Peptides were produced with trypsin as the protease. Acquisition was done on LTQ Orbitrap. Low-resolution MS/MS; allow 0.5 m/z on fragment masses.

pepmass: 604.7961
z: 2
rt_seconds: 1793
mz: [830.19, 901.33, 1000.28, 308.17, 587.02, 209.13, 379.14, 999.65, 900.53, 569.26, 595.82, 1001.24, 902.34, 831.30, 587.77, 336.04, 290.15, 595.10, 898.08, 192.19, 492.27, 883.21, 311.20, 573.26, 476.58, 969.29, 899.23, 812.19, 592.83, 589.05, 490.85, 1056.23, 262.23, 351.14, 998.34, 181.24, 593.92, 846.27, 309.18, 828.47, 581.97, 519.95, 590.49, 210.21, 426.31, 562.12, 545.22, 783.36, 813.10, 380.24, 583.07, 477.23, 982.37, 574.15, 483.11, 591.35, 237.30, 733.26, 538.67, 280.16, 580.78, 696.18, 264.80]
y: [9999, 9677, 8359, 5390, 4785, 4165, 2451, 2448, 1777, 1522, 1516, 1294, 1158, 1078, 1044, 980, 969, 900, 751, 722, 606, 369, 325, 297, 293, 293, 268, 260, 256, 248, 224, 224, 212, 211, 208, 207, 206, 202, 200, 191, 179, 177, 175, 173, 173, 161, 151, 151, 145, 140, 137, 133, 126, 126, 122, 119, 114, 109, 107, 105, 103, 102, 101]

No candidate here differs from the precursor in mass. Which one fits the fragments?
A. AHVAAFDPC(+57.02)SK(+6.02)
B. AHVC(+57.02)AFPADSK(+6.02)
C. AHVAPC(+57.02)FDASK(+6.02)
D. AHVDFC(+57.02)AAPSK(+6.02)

AHVAPC(+57.02)FDASK(+6.02), labeled C.

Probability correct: 99%
Ions assigned:
- 181.24: a2+
- 209.13: b2+
- 290.15: b3-H2O+
- 308.17: b3+
- 311.20: y3+
- 351.14: a4+
- 379.14: b4+
- 380.24: b4+ isotope
- 569.26: y10++
- 573.26: y5+
- 574.15: y5+ isotope
- 595.82: parent-H2O++
- 812.19: y7-H2O+
- 813.10: y7-H2O+ isotope
- 830.19: y7+
- 831.30: y7+ isotope
- 883.21: y8-H2O+
- 901.33: y8+
- 902.34: y8+ isotope
- 969.29: b9+
- 1000.28: y9+
- 1001.24: y9+ isotope
- 1056.23: b10+